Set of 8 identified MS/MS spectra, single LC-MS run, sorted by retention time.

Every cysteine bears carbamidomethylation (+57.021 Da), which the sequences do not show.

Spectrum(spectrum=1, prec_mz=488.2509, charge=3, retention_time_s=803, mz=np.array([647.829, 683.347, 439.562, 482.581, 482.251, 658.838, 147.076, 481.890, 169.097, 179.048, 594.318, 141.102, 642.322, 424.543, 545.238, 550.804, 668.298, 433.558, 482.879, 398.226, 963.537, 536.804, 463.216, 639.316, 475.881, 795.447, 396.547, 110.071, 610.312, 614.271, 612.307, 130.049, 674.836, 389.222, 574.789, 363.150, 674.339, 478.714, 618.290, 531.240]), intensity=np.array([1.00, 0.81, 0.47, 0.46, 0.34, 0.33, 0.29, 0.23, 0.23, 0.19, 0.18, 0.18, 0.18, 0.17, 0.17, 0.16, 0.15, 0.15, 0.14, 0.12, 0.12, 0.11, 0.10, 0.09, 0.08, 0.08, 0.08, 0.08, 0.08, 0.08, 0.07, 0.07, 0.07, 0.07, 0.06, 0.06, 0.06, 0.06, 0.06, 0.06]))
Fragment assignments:
110.071 → H immonium
130.049 → y1-NH3
141.102 → a2
147.076 → y1
169.097 → b2
363.150 → y3
389.222 → b8-H2O^2+
398.226 → b8^2+
482.251 → parent-H2O^3+
482.581 → parent-NH3^3+
550.804 → b11^2+
594.318 → b12^2+
612.307 → y11^2+
639.316 → y12-NH3^2+
647.829 → y12^2+
658.838 → b13^2+
668.298 → y6
674.339 → y13-H2O^2+
674.836 → y13-NH3^2+
683.347 → y13^2+
795.447 → b8
963.537 → b10
Candidate sequences:
1) PAAARVTQPAHSEQ [0.99]

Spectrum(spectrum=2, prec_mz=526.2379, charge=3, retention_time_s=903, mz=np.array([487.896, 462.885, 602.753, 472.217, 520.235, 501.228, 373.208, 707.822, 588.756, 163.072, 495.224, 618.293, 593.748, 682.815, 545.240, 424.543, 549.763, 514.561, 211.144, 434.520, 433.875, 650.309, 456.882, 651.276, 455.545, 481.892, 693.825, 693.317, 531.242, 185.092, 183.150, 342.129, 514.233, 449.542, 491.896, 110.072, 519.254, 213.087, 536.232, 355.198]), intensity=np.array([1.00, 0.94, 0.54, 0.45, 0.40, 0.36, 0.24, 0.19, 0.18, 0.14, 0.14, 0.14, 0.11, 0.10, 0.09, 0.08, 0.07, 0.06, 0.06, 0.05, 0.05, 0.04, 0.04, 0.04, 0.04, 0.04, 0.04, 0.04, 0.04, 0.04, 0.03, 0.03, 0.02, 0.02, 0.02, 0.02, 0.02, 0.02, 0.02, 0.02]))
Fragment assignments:
110.072 → H immonium
163.072 → y2
185.092 → a2
213.087 → b2
342.129 → b3
355.198 → y4-H2O
373.208 → y4
455.545 → y12^3+
487.896 → y13^3+
520.235 → parent-H2O^3+
549.763 → y10^2+
593.748 → b10-H2O^2+
602.753 → b10^2+
618.293 → y11^2+
651.276 → b11^2+
682.815 → y12^2+
707.822 → b12^2+
Candidate sequences:
1) DPEHSREESHPLSG [0.90]

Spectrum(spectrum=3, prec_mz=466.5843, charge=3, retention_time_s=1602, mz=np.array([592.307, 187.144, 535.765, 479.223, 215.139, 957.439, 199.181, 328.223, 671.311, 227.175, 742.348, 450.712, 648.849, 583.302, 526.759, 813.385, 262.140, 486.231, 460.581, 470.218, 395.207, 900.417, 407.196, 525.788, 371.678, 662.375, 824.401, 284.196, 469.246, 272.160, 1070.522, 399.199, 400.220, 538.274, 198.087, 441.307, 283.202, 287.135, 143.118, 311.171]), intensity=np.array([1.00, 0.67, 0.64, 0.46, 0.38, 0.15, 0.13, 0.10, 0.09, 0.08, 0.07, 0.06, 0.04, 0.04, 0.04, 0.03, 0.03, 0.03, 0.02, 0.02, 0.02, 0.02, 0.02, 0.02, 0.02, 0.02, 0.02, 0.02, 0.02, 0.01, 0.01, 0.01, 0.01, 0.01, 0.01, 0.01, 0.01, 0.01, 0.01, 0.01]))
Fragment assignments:
187.144 → a2
199.181 → internal-LI-CO
215.139 → b2
227.175 → internal-LI
262.140 → y2
284.196 → internal-ILG
287.135 → internal-GSAA
328.223 → b3
371.678 → y7^2+
395.207 → y12^3+
399.199 → y3
407.196 → y8^2+
441.307 → b4
450.712 → y9^2+
460.581 → parent-H2O^3+
470.218 → y10-H2O^2+
479.223 → y10^2+
486.231 → y4
526.759 → y11-H2O^2+
535.765 → y11^2+
583.302 → y12-H2O^2+
592.307 → y12^2+
648.849 → y13^2+
671.311 → y6
742.348 → y7
813.385 → y8
900.417 → y9
957.439 → y10
1070.522 → y11
Candidate sequences:
1) TLILGSAAGQSHKD [0.99]

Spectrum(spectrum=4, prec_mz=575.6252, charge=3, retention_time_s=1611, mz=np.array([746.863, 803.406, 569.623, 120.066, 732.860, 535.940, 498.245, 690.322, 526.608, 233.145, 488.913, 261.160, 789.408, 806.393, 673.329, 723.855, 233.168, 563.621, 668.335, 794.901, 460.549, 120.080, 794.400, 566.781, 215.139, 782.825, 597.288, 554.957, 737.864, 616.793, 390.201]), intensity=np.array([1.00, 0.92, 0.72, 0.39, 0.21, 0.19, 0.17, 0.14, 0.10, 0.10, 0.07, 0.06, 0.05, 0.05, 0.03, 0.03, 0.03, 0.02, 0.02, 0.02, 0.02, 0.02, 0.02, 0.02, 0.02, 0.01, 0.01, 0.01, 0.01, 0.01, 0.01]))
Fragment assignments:
120.066 → y1
120.080 → F immonium
215.139 → y2-H2O
233.168 → a2
261.160 → b2
390.201 → b3
569.623 → parent-H2O^3+
597.288 → b10^2+
616.793 → b11-H2O^2+
668.335 → y12^2+
690.322 → b12^2+
723.855 → y13-H2O^2+
732.860 → y13^2+
737.864 → b13-H2O^2+
746.863 → b13^2+
794.400 → b14-H2O^2+
794.901 → b14-H2O^2+ 13C
803.406 → b14^2+
806.393 → y14^2+
Candidate sequences:
1) LFESKEGHQHGEILT [0.99]

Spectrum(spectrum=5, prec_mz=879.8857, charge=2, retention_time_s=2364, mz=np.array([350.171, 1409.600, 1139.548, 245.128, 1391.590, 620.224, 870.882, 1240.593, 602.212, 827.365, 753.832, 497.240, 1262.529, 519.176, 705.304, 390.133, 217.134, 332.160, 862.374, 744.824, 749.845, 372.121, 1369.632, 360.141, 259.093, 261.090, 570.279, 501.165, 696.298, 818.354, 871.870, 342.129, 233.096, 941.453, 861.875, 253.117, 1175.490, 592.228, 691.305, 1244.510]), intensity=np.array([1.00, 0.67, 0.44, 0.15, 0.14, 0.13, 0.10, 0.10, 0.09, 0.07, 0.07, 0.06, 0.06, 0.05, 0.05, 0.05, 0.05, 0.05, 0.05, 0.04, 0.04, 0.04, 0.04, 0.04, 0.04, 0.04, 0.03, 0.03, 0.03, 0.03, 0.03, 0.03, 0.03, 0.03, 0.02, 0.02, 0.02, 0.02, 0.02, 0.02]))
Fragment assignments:
217.134 → internal-FP-CO
233.096 → a2
245.128 → internal-FP
253.117 → y2
259.093 → internal-EE
261.090 → b2
332.160 → y3-H2O
342.129 → internal-EET-H2O
350.171 → y3
360.141 → internal-EET
372.121 → b3-H2O
390.133 → b3
497.240 → y4
501.165 → b4-H2O
519.176 → b4
570.279 → y10^2+
592.228 → a5
602.212 → b5-H2O
620.224 → b5
696.298 → b12-H2O^2+
705.304 → b12^2+
744.824 → b13-H2O^2+
749.845 → y13^2+
753.832 → b13^2+
818.354 → b14-H2O^2+
827.365 → b14^2+
870.882 → parent-H2O^2+
941.453 → y8
1139.548 → y10
1175.490 → b10
1240.593 → y11
1262.529 → b11
1369.632 → y12
1391.590 → b12-H2O
1409.600 → b12
Candidate sequences:
1) EMEETPTSRNSFPFS [0.99]

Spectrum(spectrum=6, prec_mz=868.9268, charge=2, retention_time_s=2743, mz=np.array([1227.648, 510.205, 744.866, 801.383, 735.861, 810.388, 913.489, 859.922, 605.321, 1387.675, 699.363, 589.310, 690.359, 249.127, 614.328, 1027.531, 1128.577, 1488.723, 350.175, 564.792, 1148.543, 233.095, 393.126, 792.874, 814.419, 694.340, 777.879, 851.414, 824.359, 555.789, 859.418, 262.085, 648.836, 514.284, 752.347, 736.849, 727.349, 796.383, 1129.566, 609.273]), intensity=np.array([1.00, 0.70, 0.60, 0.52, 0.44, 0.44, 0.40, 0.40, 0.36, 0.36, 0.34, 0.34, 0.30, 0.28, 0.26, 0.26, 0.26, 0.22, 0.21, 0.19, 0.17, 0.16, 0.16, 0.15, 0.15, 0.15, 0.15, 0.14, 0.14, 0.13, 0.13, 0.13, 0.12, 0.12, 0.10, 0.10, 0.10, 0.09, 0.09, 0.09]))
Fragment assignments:
233.095 → internal-TM
249.127 → y2
262.085 → internal-CT
350.175 → y3
393.126 → internal-CTM
510.205 → y4
555.789 → b10-H2O^2+
564.792 → b10^2+
589.310 → b5
605.321 → b11-H2O^2+
609.273 → y5
614.328 → b11^2+
694.340 → b12^2+
735.861 → b13-H2O^2+
744.866 → b13^2+
801.383 → b14-H2O^2+
810.388 → b14^2+
824.359 → y7
859.922 → parent-H2O^2+
913.489 → b8
1027.531 → b9
1128.577 → b10
1148.543 → y10
1227.648 → b11
1387.675 → b12
1488.723 → b13
Candidate sequences:
1) AVRFDPNLNTVCTMV [0.99]

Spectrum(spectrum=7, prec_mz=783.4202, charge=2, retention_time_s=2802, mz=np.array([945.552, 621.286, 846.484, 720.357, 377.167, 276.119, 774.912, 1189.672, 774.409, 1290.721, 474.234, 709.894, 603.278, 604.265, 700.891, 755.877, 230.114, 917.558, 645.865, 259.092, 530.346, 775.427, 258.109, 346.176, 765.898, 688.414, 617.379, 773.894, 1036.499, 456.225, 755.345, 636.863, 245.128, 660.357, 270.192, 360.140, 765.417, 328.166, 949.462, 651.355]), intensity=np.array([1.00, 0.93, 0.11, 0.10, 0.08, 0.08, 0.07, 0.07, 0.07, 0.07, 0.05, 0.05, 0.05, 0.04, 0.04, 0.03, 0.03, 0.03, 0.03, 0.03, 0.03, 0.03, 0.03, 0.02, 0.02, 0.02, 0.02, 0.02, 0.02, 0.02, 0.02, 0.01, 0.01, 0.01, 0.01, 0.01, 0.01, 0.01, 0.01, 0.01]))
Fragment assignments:
230.114 → internal-TQ
245.128 → internal-PF
258.109 → y2-H2O
259.092 → y2-NH3
270.192 → b2
276.119 → y2
328.166 → internal-PFT-H2O
346.176 → internal-PFT
360.140 → y3-NH3
377.167 → y3
474.234 → internal-PFTQ
530.346 → b4
603.278 → y5-H2O
604.265 → y5-NH3
617.379 → b5
621.286 → y5
636.863 → b12-H2O^2+
645.865 → b12^2+
688.414 → b6
700.891 → b13-H2O^2+
709.894 → b13^2+
720.357 → y6
774.409 → parent-H2O^2+
774.912 → parent-NH3^2+
846.484 → b8
917.558 → a9
945.552 → b9
949.462 → y9
1036.499 → y10
1189.672 → b11
1290.721 → b12
Candidate sequences:
1) LRFLSASAVPFTQE [0.99]

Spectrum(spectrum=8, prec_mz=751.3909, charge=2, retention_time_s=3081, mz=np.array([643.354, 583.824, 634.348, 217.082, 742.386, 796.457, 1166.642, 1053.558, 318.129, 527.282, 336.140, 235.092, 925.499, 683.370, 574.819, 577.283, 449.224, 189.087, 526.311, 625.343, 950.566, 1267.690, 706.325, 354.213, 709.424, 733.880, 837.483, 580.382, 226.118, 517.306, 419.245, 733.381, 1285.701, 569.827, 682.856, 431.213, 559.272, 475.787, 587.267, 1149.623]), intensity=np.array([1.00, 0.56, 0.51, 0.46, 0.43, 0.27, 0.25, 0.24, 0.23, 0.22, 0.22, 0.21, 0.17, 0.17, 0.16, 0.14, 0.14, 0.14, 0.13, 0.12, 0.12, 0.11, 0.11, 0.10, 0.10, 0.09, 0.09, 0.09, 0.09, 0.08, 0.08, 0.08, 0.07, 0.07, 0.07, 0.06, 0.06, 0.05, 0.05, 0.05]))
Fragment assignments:
189.087 → a2
217.082 → b2
226.118 → internal-PQ
235.092 → y2
318.129 → y3-H2O
336.140 → y3
354.213 → internal-PQK
431.213 → y4-H2O
449.224 → y4
527.282 → b9^2+
559.272 → y5-H2O
574.819 → b10-H2O^2+
577.283 → y5
580.382 → internal-PQKLL
583.824 → b10^2+
625.343 → b11-H2O^2+
634.348 → b11^2+
643.354 → y11^2+
682.856 → b12-H2O^2+
683.370 → b6
706.325 → y6
709.424 → internal-PQKLLE
742.386 → parent-H2O^2+
796.457 → b7
925.499 → b8
1053.558 → b9
1149.623 → b10-NH3
1166.642 → b10
1267.690 → b11
1285.701 → y11
Candidate sequences:
1) DTPQKLLEQLTDT [0.99]

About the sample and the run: Experimental condition: run type: standard. Which fragmentation method? HCD. These are synthetic peptides, not a digest.